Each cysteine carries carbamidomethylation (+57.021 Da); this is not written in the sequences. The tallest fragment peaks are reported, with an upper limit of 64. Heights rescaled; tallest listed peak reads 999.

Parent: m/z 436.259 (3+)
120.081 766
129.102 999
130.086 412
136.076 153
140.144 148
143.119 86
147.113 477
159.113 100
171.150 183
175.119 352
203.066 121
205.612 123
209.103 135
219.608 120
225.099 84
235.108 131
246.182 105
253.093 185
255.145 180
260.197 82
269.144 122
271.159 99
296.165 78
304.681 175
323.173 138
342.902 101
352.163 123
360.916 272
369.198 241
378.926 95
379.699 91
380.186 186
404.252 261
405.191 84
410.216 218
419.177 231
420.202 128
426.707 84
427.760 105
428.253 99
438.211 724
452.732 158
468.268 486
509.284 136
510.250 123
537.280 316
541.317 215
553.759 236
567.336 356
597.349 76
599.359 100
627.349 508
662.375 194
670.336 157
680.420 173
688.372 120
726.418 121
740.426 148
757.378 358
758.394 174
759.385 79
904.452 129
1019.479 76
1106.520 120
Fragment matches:
175.119 y1
369.198 y3
468.268 y4
567.336 y5
597.349 y11++
627.349 b6
680.420 y6
740.426 b7
Call: IKDNGVIVVGHR
Confidence in the match: almost certain
Calculated mass: 1305.7517 Da; Explained intensity: 18%; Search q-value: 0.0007; Observed mass: 1305.755 Da

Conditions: Proteins were proteolysed with trypsin. Run on LTQ Orbitrap Elite, fragmented with HCD.